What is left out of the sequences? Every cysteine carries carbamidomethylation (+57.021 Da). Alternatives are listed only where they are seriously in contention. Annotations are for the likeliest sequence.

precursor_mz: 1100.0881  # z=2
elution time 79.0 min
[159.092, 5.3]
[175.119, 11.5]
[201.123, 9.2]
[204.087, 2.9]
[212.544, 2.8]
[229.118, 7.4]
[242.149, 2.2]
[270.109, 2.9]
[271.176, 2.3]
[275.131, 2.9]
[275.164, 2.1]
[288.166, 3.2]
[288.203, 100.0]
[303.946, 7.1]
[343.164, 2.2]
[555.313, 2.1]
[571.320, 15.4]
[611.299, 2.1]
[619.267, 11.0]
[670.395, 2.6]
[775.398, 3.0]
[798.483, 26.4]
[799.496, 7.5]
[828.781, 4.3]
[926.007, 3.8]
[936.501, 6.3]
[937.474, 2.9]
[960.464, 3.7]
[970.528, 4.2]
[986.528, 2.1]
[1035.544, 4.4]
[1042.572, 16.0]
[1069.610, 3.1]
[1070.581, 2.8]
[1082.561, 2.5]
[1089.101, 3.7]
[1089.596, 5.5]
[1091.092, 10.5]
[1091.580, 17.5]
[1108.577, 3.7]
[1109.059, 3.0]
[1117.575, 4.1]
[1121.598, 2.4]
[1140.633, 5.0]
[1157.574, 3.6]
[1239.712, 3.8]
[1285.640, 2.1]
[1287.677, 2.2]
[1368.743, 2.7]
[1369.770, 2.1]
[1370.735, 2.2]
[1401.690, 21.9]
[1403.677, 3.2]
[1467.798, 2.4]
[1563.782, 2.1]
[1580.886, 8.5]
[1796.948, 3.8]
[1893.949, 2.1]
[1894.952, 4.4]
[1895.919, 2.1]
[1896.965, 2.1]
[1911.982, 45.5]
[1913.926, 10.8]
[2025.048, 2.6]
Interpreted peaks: {"175.119": "y1 +R", "288.203": "y2 +I", "571.320": "y5 +PAD", "670.395": "y6 +V", "798.483": "y7 +K", "970.528": "y9 +GD", "1069.610": "y10 +V", "1140.633": "y11 +A", "1239.712": "y12 +V", "1368.743": "y13 +E", "1467.798": "y14 +V", "1580.886": "y15 +I", "936.501": "y18 2+ +PGD(na)", "1042.572": "y20 2+ +IV", "229.118": "b2 +DI", "619.267": "b6", "960.464": "b9 +IVE", "1401.690": "b14", "1796.948": "b18", "1911.982": "b19 +D", "2025.048": "b20 +I", "271.176": "y2-NH3", "1893.949": "b19-H2O", "1894.952": "b19-NH3", "201.123": "a2", "1091.092": "prec-H2O 2+", "1091.580": "prec-NH3 2+"}
Best candidate: DIVPGDIVEVAVGDKVPADIR, carrying a sodium ion in place of a proton (+21.982 Da) at an undetermined site
Confidence: favoured
Close rivals: DIVPGDIVEVAVGDKVPADLR with a sodium ion in place of a proton (+21.982 Da) (unlocalised) - outside chance
Neutral mass: 2198.162 Da

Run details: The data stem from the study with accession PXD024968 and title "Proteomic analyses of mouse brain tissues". The sample comes from Mus musculus. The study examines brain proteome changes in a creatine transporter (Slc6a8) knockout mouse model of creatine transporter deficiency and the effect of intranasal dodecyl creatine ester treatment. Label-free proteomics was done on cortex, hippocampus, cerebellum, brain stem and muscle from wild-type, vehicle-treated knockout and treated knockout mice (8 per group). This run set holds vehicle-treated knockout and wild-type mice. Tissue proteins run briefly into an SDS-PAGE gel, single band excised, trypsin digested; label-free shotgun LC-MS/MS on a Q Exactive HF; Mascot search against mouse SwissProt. The digest was prepared with trypsin. Instrument = Q Exactive HF; fragmentation = HCD.